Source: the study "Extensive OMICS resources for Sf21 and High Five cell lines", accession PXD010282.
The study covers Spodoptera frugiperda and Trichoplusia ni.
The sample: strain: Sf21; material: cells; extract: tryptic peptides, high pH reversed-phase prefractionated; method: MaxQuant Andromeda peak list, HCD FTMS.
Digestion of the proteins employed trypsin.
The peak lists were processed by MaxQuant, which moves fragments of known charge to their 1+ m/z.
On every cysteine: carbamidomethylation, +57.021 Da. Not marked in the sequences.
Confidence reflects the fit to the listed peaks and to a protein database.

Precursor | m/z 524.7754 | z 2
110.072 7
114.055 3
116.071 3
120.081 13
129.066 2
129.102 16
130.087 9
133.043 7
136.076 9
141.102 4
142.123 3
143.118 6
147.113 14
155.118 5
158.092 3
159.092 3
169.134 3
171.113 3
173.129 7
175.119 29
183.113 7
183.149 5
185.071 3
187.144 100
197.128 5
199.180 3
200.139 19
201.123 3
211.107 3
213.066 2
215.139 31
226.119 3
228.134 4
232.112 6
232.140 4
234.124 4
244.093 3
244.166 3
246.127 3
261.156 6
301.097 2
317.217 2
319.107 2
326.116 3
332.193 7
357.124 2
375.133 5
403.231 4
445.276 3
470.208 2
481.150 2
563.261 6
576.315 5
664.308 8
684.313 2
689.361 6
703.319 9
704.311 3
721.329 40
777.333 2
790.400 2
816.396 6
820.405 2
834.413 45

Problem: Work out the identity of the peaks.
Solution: 133.043 Imm-C(cam), 143.118 int LG-CO, 158.092 y1-NH3, 171.113 int LG, 175.119 y1, 187.144 a2, 197.128 b2-H2O, 215.139 b2, 301.097 int GTC-H2O, 319.107 int GTC, 403.231 y3, 563.261 y4, 664.308 y5, 703.319 y6-H2O, 721.329 y6, 816.396 y7-H2O, 834.413 y7

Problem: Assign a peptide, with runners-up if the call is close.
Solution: TLLGTCLDR [99%]

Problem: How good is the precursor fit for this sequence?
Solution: Using the theoretical m/z of 524.7764, one obtains an error of -1.9 ppm.